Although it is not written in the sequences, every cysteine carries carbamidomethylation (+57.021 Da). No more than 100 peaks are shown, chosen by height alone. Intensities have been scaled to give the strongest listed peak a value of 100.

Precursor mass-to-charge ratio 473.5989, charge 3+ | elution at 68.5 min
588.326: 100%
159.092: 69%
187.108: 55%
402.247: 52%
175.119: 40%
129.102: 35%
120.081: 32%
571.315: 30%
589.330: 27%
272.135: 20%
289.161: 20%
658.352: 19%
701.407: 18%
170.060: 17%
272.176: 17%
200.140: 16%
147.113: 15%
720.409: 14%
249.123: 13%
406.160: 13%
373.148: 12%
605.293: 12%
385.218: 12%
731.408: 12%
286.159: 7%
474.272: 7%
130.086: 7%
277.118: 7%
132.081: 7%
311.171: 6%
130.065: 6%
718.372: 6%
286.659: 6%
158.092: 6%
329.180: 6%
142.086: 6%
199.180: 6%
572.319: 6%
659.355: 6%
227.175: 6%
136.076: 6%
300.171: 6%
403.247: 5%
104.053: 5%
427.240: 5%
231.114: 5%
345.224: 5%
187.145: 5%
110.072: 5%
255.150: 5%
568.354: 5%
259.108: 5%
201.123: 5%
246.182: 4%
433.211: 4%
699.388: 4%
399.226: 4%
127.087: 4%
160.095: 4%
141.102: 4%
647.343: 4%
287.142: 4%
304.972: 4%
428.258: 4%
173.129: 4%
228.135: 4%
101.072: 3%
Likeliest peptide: AKEFEIIWLNR (almost certain, 99%)
Modifications: none | Calculated mass: 1417.7718 Da | Bonds covered: 8 of 10 | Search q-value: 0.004 | Precursor neutral mass: 1417.775 Da | Order taken from the database: A1-K2, F4-E5
Labelled peaks:
120.08  immonium F
158.09  y1-17
159.09  immonium W
160.10  immonium W 13C
175.12  y1
199.18  internal-II-28
200.14  b2
227.18  internal-II
228.14  internal-LN
249.12  internal-EF-28
259.11  internal-EF-18
272.14  y2-17
272.18  internal-IW-28
277.12  internal-EF
289.16  y2
300.17  internal-IW
311.17  b3-18
329.18  b3
385.22  y3-17
402.25  y3
403.25  y3 13C
406.16  internal-EFE
588.33  y4
589.33  y4 13C
605.29  b5
701.41  y5
718.37  b6

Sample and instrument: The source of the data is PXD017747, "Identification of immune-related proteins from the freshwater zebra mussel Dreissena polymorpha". The biological source of the sample is Dreissena polymorpha. Proteins were proteolysed with trypsin. Tandem mass spectra were obtained on Q Exactive HF.